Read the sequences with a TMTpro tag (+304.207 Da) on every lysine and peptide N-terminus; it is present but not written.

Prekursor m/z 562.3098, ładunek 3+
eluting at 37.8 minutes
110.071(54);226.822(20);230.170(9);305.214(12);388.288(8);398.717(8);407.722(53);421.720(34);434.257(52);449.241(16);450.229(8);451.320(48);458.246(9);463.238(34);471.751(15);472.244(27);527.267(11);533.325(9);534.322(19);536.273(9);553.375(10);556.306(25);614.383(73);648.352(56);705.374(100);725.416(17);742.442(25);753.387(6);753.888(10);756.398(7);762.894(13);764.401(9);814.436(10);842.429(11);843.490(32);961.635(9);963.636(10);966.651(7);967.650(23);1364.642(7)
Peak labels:
451.320 y1
614.383 y2
742.442 y3
843.490 y4
434.257 b1
533.325 b2
648.352 b3
705.374 b4
842.429 b5
421.720 b5++
472.244 b6++
536.273 b7++
725.416 y3-NH3
463.238 b6-H2O++
527.267 b7-H2O++
814.436 a5
556.306 parent-H2O+++
110.071 Imm-H
305.214 tag ion
Ranking:
1. EVDGHTQYK: 0.99
Modified residues: only the fixed ones | Theoretical neutral mass: 1683.9077 Da | Mass error: -0.1 ppm | Cleavages seen: 8 of 8 | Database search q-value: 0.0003 | Protein match: Putative DNA-binding protein (Bd1709, Q6MMC7) | Protein positions: 125-133 | Species: Bdellovibrio bacteriovorus | Precursor neutral mass: 1683.908 Da | Stretches of unproven order: none

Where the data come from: Biological source: Bdellovibrio bacteriovorus HD100. Recorded for this sample: strain: HD100 and K-12 MG1655; material: cell pellet; genotype: wild type; medium: Ca/HEPES buffer. The protein sample was treated with trypsin for digestion. The experiment used Orbitrap Fusion Lumos as its mass spectrometer.